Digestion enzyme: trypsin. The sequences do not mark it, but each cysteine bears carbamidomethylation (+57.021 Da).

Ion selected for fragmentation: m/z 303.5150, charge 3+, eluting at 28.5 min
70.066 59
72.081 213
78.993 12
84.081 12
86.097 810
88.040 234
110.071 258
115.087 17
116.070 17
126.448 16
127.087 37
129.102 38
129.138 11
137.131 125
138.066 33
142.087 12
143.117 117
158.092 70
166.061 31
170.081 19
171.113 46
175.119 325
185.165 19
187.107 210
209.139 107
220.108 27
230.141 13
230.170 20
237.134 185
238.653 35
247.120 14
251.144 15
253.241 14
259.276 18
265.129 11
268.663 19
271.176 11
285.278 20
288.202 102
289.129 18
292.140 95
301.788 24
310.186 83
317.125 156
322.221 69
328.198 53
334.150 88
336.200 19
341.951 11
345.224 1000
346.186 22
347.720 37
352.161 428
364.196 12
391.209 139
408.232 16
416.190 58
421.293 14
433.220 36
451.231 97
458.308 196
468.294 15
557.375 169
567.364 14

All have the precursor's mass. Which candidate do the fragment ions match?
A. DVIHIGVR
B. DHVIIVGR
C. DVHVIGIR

C
Ion matches (b and y): 2 for A, 3 for B and 8 for C.

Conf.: very high, 99%
Marked peaks: 345.224 is y3+ | 86.097 is Imm-L/I | 352.161 is b3+ | 175.119 is y1+ | 110.071 is Imm-H | 88.040 is a1+ | 72.081 is Imm-V | 187.107 is a2+ | 458.308 is y4+ | 237.134 is VH internal | 557.375 is y5+ | 143.117 is IG-CO internal | 209.139 is VH-CO internal | 288.202 is y2+ | 451.231 is b4+ | 334.150 is b3-H2O+ | 158.092 is y1-NH3+ | 328.198 is y3-NH3+ | 171.113 is IG internal | 347.720 is y6++ | 433.220 is b4-H2O+ | 336.200 is VHV internal | 271.176 is y2-NH3+